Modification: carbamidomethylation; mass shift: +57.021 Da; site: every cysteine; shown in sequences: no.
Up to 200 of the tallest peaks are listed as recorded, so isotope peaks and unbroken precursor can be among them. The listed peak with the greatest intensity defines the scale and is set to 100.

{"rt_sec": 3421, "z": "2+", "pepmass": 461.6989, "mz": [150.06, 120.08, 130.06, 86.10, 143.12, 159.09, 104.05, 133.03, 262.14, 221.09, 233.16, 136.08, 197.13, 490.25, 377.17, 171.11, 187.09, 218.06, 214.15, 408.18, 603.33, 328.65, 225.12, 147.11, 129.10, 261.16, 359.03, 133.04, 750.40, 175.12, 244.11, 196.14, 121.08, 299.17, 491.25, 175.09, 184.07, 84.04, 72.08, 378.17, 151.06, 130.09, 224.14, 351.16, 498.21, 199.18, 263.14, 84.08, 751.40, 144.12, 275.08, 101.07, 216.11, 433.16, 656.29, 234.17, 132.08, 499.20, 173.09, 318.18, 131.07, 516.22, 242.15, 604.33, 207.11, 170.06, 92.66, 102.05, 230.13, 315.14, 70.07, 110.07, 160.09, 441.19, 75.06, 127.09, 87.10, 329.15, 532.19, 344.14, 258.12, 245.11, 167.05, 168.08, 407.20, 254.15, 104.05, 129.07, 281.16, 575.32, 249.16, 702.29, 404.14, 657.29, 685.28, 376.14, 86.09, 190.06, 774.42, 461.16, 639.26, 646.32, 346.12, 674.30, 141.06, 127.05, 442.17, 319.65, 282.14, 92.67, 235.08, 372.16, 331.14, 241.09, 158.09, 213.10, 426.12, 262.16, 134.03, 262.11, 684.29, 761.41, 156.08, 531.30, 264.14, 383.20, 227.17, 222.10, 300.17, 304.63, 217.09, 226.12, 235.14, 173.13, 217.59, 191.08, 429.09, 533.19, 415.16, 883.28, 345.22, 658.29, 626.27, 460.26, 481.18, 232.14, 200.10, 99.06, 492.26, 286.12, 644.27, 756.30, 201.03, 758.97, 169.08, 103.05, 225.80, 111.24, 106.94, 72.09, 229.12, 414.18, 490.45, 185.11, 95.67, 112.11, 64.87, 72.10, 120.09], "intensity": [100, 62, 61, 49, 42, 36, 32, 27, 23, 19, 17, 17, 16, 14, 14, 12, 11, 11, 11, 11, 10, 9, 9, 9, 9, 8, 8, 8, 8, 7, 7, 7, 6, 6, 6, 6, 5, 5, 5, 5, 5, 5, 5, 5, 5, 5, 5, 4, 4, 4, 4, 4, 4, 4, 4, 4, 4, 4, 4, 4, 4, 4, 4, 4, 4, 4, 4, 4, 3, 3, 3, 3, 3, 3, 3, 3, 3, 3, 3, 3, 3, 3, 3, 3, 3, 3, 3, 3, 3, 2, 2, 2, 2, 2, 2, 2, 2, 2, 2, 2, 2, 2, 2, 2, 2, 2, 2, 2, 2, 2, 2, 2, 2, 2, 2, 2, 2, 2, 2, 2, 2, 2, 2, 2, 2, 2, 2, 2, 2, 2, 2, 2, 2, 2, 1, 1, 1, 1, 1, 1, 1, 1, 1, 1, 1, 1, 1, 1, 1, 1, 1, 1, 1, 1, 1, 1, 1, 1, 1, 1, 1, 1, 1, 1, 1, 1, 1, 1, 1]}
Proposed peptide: QLGCGWAM - 95%
Modifications: only the fixed ones; Formula: C39H59N11O11S2; Calculated mass: 921.3837 Da; Intensity explained: 33%; Taxon: Homo sapiens; Observed mass: 921.383 Da
Peak labels:
- 84.04: immonium Q-NH3
- 86.10: immonium L/I
- 87.10: immonium L/I iso1
- 101.07: a1
- 104.05: immonium M
- 133.04: immonium C(cam)
- 150.06: y1
- 151.06: y1 iso1
- 159.09: immonium W
- 160.09: immonium W iso1
- 214.15: a2
- 221.09: y2
- 222.10: y2 iso1
- 224.14: b2-H2O
- 225.12: b2-NH3
- 242.15: b2
- 275.08: int GCG
- 281.16: b3-H2O
- 282.14: b3-NH3
- 299.17: b3
- 315.14: int GWA
- 331.14: int LGC
- 404.14: int CGW
- 441.19: b4-H2O
- 442.17: b4-NH3
- 461.16: int GCGW
- 498.21: b5-H2O
- 499.20: b5-NH3
- 516.22: b5
- 674.30: a6
- 684.29: b6-H2O
- 685.28: b6-NH3
- 702.29: b6
- 756.30: b7-NH3

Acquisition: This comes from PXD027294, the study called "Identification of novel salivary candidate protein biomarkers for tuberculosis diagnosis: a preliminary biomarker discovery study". Sample from Homo sapiens. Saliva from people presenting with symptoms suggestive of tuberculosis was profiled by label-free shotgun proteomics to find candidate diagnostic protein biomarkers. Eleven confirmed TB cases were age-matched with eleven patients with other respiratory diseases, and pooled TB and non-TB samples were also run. The sample: material: saliva. Protein cleavage by trypsin. The mass spectrometer used was Q Exactive, with HCD as the fragmentation method.